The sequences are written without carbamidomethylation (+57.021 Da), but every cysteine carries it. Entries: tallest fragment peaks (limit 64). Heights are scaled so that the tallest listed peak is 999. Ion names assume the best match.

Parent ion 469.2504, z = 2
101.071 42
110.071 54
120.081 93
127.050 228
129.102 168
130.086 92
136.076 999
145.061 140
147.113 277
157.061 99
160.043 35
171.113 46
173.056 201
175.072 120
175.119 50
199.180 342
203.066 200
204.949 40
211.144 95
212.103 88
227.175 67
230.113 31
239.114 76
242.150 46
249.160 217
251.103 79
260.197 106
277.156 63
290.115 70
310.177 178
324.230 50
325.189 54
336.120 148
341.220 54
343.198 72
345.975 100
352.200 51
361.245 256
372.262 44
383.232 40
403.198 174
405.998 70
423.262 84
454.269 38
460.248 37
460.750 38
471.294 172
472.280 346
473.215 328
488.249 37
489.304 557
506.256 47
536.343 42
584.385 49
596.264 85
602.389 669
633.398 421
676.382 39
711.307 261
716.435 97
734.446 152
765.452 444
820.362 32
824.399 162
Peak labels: 147.113 (y1 +K), 260.197 (y2 +L), 361.245 (y3 +T), 489.304 (y4 +Q), 602.389 (y5 +I), 765.452 (y6 +Y), 383.232 (y6++), 173.056 (b2 +GD), 336.120 (b3 +Y), 129.102 (y1-H2O), 130.086 (y1-NH3), 471.294 (y4-H2O), 472.280 (y4-NH3), 145.061 (a2), 460.248 (p-H2O++), 212.103 (internal-QT-H2O), 230.113 (internal-QT), 242.150 (internal-IQ), 249.160 (internal-YI-CO), 277.156 (internal-YI), 325.189 (internal-IQT-H2O), 343.198 (internal-IQT), 101.071 (imm Q), 136.076 (imm Y), 460.750 (p-H2O++ M+1)
Top candidate: GDYIQTLK
P(correct): 0.90
Mods: none | Matched intensity: 55% | Cleavages seen: 6 of 7 | Protein: Protein tweety homolog 2 (Ttyh2, Q3TH73) | Protein positions: 165-172 | Residues the ladder does not order: G1-D2

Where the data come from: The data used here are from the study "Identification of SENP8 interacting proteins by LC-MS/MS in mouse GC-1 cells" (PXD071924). The sample was sourced from Mus musculus. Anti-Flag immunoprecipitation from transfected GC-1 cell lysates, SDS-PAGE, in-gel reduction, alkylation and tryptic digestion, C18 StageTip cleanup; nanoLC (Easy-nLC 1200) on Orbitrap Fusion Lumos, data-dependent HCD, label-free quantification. Recorded for this sample: strain: GC-1 spermatogonial cell line; material: cell lysate; genotype: Flag-SENP8 overexpression; extract: anti-Flag immunoprecipitation, in-gel digest. Proteins were cut into peptides with trypsin. The mass spectrometer used for acquisition was Orbitrap Fusion Lumos. Fragment peaks have been charge-reduced to 1+ wherever their charge could be determined.